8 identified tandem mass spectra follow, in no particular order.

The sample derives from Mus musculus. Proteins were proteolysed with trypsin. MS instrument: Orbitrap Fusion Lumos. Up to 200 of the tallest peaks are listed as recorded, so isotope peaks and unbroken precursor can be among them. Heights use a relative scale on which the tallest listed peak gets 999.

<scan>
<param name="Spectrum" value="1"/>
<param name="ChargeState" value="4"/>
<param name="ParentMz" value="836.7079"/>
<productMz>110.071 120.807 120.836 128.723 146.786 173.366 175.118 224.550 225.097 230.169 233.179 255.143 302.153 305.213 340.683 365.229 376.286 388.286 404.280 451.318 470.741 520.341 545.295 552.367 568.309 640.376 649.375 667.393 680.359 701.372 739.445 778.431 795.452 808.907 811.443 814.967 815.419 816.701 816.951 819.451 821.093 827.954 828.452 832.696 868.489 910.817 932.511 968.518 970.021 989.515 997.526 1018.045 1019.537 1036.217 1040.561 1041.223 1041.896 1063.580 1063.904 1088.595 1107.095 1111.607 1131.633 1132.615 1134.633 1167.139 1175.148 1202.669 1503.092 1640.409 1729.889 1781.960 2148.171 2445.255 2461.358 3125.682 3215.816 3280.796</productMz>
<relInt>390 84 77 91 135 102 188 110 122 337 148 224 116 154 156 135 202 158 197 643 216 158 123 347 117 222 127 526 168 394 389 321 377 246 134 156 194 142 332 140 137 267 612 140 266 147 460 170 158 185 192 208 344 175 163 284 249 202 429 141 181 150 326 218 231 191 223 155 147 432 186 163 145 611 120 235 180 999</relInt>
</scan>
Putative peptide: (+304.21)-VEM(+15.99)LM(+15.99)APSK(+304.21)EQDVLLSHQDTK(+304.21) - 99%
Intensity explained: 28%; Organism: Mus musculus; Measured neutral mass: 3342.802 Da; Stretches of unproven order: E2-M3, L4-M5, P7-L14
Fragment ions:
mz,ion
451.32,y1
667.39,y3
932.51,y5
110.07,imm H
795.45,y4
552.37,y2
1019.54,y6
778.43,y15^3
1132.62,y7
376.29,a1
404.28,b1
1167.14,y15^2
989.52,PSK(+304.21)EQD internal
680.36,b3
1202.67,y16^2
305.21,cleaved tag
2148.17,b14-CH4SO
649.38,y3-H2O

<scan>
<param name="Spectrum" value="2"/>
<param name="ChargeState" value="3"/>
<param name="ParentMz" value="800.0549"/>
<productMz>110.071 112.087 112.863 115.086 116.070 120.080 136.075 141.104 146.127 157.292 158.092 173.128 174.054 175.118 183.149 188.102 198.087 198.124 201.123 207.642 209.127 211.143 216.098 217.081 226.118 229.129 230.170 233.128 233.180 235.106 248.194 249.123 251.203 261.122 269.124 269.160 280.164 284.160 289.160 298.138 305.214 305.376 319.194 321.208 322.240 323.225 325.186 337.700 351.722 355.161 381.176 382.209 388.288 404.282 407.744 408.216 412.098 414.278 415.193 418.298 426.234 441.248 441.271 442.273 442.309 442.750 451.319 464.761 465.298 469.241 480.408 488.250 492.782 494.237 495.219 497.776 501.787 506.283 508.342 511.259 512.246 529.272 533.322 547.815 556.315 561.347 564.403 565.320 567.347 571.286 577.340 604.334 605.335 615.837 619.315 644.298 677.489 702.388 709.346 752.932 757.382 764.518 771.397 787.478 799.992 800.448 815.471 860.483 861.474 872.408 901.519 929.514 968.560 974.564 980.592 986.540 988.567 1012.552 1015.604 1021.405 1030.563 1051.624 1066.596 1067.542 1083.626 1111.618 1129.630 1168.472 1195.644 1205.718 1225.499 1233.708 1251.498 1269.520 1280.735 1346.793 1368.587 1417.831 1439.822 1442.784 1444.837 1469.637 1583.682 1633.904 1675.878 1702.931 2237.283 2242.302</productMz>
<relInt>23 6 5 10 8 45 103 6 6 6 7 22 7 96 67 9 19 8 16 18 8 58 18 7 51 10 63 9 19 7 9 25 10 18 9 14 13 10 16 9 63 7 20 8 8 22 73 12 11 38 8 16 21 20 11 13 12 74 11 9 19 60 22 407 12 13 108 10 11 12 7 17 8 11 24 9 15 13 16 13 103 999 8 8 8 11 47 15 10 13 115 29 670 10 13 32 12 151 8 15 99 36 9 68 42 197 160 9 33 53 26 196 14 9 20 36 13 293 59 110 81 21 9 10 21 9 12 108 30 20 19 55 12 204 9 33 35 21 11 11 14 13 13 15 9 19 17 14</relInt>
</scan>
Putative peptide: [+304.2071]-HYPLNTVTFC[+45.9877]DLDPQER - 90%
Organism: Mus musculus; Measured neutral mass: 2397.143 Da
Fragment ions:
mz,ion
529.27,y4
605.34,b2
442.27,b1
1012.55,b6-H2O
1269.52,y10
929.51,b5
815.47,b4
702.39,b3
577.34,a2
1021.41,y8
1168.47,y9
136.08,imm Y
512.25,y4-NH3
757.38,y6
175.12,y1
1030.56,b6
414.28,a1
325.19,PLN internal
787.48,a4
183.15,PL-CO internal
305.21,cleaved tag
211.14,PL internal
872.41,y7
226.12,PQ internal
120.08,imm F
355.16,PQE internal
1368.59,y11
644.30,y5
901.52,a5
249.12,TF internal
110.07,imm H
173.13,TV-CO internal
426.23,PLNT internal
198.09,NT-H2O internal
216.10,NT internal
261.12,YP internal
488.25,YPLN internal
201.12,TV internal
565.32,b7^2
1469.64,y12
511.26,y4-H2O
1583.68,y13
412.10,FC[+45.9877]D internal
1129.63,b7
415.19,y3-NH3
615.84,b8^2
188.10,NT-CO internal
1111.62,b7-H2O
233.13,YP-CO internal
198.12,PQ-CO internal
556.32,b7-H2O^2
158.09,y1-NH3
112.09,imm R-NH3

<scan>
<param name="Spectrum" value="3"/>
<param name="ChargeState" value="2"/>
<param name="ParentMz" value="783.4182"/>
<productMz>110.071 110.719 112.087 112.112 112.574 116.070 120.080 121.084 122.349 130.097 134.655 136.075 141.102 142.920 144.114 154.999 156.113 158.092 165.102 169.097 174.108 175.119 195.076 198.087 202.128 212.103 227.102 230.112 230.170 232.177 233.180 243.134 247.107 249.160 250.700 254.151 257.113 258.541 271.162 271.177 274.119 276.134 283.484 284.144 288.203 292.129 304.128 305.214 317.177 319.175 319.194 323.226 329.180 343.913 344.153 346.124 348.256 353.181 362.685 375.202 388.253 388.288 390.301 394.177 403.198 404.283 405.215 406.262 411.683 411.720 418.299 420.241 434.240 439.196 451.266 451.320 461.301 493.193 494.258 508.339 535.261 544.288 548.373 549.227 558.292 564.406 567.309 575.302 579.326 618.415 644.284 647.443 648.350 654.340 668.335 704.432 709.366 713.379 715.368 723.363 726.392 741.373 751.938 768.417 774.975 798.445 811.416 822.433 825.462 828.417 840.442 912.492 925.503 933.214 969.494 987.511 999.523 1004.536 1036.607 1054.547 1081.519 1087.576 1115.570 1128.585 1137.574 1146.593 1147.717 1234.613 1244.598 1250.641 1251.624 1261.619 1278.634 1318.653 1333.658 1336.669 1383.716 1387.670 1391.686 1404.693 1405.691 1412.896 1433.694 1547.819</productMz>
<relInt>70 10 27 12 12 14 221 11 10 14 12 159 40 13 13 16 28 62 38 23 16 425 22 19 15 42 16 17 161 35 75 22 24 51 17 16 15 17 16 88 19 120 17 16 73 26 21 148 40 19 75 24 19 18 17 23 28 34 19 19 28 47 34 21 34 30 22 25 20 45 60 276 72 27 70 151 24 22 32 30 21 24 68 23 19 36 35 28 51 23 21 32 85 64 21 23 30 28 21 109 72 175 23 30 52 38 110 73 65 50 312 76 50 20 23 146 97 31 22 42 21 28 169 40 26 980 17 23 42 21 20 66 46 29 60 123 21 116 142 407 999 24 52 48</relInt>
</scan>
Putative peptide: (+304.21)-DFSSVFQYLR - 99%
Intensity explained: 47%; Organism: Mus musculus; Measured neutral mass: 1564.822 Da; Stretches of unproven order: none
Fragment ions:
mz,ion
1146.59,y9
175.12,y1
840.44,b5
420.24,b1
120.08,imm F
741.37,b4
1115.57,b7
136.08,imm Y
305.21,cleaved tag
987.51,b6
276.13,FQ internal
723.36,b4-H2O
999.52,y8
271.18,y2-NH3
912.49,y7
822.43,b5-H2O
288.20,y2
726.39,y5
434.24,y3-NH3
451.27,y3
825.46,y6
654.34,b3
158.09,y1-NH3
579.33,y4
1278.63,b8
1128.59,y9-H2O
567.31,b2
709.37,y5-NH3
713.38,a4
1087.58,a7
439.20,FQY internal
112.09,imm R-NH3
292.13,QY internal
969.49,b6-H2O
405.22,QYL internal
1250.64,a8
375.20,VFQ internal
121.08,imm F+i

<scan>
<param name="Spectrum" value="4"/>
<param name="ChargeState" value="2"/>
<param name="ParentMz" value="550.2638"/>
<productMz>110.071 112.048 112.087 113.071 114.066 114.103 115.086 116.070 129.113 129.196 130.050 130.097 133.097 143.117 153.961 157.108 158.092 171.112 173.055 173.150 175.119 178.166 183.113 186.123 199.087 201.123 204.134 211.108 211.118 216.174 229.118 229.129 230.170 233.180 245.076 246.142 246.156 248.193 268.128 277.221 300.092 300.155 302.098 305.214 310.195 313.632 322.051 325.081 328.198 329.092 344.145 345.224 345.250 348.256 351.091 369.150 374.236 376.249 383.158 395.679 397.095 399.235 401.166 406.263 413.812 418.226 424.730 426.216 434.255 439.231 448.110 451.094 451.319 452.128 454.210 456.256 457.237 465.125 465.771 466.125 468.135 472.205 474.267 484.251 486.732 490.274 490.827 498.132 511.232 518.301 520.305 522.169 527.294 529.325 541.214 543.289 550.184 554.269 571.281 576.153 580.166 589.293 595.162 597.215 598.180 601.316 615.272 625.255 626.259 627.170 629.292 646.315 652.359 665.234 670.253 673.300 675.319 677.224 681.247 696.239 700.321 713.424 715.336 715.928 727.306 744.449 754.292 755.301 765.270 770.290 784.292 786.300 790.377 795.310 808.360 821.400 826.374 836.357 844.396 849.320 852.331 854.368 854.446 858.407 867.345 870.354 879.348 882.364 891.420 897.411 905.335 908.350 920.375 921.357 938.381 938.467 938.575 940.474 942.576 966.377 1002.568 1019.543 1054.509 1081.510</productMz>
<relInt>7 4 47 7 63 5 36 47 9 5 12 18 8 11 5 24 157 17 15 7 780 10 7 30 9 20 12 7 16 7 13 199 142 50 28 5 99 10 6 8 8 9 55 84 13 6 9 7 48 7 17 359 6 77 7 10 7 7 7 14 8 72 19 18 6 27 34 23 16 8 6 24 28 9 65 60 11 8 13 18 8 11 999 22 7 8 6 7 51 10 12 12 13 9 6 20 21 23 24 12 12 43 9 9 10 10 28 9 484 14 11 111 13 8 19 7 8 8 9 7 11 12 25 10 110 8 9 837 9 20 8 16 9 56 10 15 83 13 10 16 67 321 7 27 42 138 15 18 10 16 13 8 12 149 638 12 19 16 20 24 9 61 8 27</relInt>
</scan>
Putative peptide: [+304.2071]-C[+45.9877]GDEVAR - 90%
Organism: Mus musculus; Measured neutral mass: 1098.513 Da
Fragment ions:
mz,ion
474.27,y4
755.30,b4
175.12,y1
626.26,b3
345.22,y3
854.37,b5
229.13,y2-NH3
158.09,y1-NH3
646.32,y6
727.31,a4
246.16,y2
305.21,cleaved tag
826.37,a5
454.21,b1
456.26,y4-H2O
302.10,GDE internal
511.23,b2
328.20,y3-NH3
112.09,imm R-NH3
589.29,y5
245.08,DE internal
157.11,y1-H2O
571.28,y5-H2O
426.22,a1
201.12,EV-CO internal
401.17,GDEV internal
171.11,VA internal
344.15,DEV internal
173.06,GD internal
229.12,EV internal
836.36,b5-H2O
457.24,y4-NH3
629.29,y6-NH3
143.12,VA-CO internal
129.11,imm R
300.16,EVA internal
211.11,EV-H2O internal

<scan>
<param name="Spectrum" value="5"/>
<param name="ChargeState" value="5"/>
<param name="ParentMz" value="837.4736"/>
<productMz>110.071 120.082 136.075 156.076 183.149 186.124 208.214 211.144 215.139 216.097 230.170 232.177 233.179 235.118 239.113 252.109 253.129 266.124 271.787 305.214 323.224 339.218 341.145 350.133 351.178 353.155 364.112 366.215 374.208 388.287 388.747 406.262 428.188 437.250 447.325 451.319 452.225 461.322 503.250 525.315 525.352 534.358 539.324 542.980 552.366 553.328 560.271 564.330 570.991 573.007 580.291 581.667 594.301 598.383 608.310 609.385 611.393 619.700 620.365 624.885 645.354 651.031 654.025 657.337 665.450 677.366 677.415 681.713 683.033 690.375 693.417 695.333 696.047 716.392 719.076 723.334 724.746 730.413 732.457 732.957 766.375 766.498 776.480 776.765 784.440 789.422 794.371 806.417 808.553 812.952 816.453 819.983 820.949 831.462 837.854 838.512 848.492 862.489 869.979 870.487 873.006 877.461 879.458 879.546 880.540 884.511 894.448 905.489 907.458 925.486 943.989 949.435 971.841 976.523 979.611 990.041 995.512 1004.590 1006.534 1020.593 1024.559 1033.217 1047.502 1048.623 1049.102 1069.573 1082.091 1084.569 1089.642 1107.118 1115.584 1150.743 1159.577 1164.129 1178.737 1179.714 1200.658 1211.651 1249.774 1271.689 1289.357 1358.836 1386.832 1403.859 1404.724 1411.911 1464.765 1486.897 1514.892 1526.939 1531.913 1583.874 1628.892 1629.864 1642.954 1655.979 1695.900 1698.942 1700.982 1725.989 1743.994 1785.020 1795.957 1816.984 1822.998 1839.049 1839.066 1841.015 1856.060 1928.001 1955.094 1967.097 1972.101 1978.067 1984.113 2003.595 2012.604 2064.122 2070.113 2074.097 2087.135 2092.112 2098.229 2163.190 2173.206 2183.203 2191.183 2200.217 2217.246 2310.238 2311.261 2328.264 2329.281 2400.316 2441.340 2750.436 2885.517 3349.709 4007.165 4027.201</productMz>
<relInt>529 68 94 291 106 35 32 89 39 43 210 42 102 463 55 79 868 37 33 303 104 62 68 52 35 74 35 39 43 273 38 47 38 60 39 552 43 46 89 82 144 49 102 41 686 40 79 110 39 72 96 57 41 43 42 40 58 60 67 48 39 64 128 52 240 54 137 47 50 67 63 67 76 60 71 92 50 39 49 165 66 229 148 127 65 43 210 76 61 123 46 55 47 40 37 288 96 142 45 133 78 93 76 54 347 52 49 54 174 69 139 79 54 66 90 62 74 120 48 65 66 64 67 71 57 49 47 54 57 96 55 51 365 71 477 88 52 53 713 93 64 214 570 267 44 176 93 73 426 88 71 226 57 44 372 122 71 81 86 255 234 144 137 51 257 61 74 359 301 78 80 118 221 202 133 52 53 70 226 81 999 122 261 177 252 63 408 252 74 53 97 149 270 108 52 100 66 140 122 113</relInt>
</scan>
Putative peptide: (+304.21)-K(+304.21)ALQEAHQQTLDDLQAEEDK(+304.21)VNTLTK(+304.21) - 99%
Intensity explained: 42%; Measured neutral mass: 4182.332 Da; Stretches of unproven order: K1-A2
Fragment ions:
mz,ion
2087.14,b13
1249.77,b6
552.37,y2
1386.83,b7
451.32,y1
110.07,imm H
1178.74,b5
1514.89,b8
1642.95,b9
880.54,y5
305.21,cleaved tag
1856.06,y11
2329.28,b15+i
1725.99,b10-H2O
2200.22,b14
665.45,y3
1743.99,b10
766.50,y4
2070.11,b13-NH3
1972.10,b12
1358.84,a7
1411.91,y7
2328.26,b15
525.35,b4^2
1785.02,y10
1984.11,y12
776.77,b15^3
1655.98,y9
1967.10,y12-NH3
2311.26,b15-NH3
979.61,y6
1526.94,y8
1955.09,b12-NH3
806.42,EEDK(+304.21) internal
1839.07,b11-H2O
1486.90,a8
1164.13,y15^2
2183.20,b14-NH3
808.55,b2
619.70,b11^3
1049.10,y13^2
819.98,y9-NH3^2
1150.74,a5
534.36,y2-H2O
461.32,b3^2
216.10,NT internal
215.14,TL internal
266.12,HQ internal

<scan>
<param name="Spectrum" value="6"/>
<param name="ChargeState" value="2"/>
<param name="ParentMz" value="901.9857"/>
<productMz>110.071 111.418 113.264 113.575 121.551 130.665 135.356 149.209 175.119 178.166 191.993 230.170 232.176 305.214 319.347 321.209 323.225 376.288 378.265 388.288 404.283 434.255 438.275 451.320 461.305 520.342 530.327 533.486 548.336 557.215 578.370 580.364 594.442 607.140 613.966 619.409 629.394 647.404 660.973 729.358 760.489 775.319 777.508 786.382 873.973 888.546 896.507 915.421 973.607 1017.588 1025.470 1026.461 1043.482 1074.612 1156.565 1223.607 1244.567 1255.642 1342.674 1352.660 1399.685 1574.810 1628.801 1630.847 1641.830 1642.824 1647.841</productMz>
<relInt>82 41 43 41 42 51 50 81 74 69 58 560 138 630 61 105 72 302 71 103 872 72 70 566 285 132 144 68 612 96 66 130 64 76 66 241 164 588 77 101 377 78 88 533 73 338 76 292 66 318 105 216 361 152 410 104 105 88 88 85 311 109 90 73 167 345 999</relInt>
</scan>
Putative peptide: [+304.2071]-VGSVLQEGC[+45.9877]EK[+304.2071] - 90%
Organism: Mus musculus; Measured neutral mass: 1801.957 Da
Fragment ions:
mz,ion
404.28,b1
305.21,cleaved tag
548.34,b3
647.40,b4
451.32,y1
786.38,y4
1156.57,y7
760.49,b5
1043.48,y6
888.55,b6
1017.59,b7
1399.69,y10
376.29,a1
915.42,y5
461.31,b2
619.41,a4
1026.46,y6-NH3
629.39,b4-H2O
1074.61,b8
530.33,b3-H2O
520.34,a3
580.36,y2
1025.47,y6-H2O
1223.61,b9
729.36,y3
1255.64,y8
1342.67,y9
1352.66,b10

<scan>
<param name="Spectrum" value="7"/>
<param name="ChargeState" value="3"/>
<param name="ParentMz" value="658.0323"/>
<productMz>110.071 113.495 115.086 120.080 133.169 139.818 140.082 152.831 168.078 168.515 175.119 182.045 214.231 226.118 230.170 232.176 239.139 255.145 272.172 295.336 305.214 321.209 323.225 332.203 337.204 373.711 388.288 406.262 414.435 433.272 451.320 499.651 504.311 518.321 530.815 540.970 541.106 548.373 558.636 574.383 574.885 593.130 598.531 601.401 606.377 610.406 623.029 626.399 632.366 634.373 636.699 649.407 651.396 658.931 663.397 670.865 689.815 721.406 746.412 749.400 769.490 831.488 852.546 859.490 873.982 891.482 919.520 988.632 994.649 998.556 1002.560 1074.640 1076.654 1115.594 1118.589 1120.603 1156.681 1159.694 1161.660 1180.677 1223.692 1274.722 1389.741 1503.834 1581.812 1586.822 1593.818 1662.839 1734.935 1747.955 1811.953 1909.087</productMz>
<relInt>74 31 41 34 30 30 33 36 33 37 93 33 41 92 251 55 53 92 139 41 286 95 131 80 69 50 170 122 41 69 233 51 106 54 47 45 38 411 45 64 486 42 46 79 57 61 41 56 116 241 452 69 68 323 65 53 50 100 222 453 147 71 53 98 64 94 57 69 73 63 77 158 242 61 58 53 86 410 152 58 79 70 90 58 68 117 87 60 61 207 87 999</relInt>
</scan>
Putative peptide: (+304.21)-TIDDM(+15.99)PQFK(+304.21)PR - 98%
Intensity explained: 28%; Organism: Mus musculus; Measured neutral mass: 1971.075 Da; Stretches of unproven order: I2-D3, P6-K9
Fragment ions:
mz,ion
749.40,b4
636.70,parent-CH4SO^3
1159.69,y7-CH4SO
305.21,cleaved tag
1076.65,y6
634.37,b3
272.17,y2
406.26,b1
721.41,a4
175.12,y1
255.15,y2-NH3
1389.74,y9-CH4SO
1223.69,y7
1274.72,y8-CH4SO
606.38,a3
120.08,imm F

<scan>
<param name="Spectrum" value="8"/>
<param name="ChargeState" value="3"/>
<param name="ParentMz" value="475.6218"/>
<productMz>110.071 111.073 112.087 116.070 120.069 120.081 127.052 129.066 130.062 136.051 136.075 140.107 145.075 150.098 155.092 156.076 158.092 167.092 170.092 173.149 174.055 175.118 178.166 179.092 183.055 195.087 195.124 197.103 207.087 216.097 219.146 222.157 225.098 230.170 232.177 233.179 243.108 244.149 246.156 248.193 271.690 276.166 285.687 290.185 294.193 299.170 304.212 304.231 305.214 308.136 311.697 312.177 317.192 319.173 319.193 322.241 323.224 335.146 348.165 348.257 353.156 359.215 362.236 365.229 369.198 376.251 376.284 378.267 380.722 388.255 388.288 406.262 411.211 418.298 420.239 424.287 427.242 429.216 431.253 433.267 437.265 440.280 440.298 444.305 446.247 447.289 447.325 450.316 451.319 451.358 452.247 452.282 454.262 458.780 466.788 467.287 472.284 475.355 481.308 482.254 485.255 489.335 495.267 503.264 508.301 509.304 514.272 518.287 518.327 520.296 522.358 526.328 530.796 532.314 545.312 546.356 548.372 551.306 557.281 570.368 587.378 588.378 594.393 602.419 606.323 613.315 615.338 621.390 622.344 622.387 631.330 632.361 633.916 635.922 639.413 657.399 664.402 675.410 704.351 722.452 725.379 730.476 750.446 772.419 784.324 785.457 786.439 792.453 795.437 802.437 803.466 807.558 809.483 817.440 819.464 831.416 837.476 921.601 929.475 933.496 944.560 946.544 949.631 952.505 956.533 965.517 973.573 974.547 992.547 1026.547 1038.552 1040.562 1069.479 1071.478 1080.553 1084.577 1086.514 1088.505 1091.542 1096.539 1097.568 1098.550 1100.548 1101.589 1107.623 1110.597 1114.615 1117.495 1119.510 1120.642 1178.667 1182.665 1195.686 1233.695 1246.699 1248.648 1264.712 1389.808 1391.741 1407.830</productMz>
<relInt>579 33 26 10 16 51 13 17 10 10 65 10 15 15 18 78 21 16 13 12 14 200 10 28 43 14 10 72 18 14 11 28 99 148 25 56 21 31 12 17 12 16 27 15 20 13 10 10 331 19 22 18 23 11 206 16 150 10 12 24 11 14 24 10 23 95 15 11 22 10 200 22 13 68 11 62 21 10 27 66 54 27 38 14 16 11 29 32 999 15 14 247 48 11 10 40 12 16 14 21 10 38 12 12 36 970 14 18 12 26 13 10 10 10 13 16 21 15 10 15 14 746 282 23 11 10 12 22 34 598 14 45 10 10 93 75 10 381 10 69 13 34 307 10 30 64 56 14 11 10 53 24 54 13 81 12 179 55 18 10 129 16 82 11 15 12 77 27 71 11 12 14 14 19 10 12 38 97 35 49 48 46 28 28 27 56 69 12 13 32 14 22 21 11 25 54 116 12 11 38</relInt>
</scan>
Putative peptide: (+304.21)-FGLQSHK(+304.21) - 99%
Intensity explained: 57%; Organism: Mus musculus; Measured neutral mass: 1423.844 Da; Stretches of unproven order: none
Fragment ions:
mz,ion
451.32,y1
509.30,b2
588.38,y2
622.39,b3
110.07,imm H
675.41,y3
305.21,cleaved tag
750.45,b4
594.39,a3
452.28,b1
837.48,b5
225.10,SH internal
819.46,b5-H2O
973.57,y6
657.40,y3-H2O
197.10,SH-CO internal
722.45,a4
785.46,y4-H2O
424.29,a1
786.44,y4-NH3
809.48,a5
803.47,y4
120.08,imm F
111.07,imm H+i
207.09,SH-H2O internal
570.37,y2-H2O
956.53,b6-H2O
481.31,a2
216.10,QS internal
299.17,GLQ internal
458.78,y5^2
353.16,QSH internal
335.15,QSH-H2O internal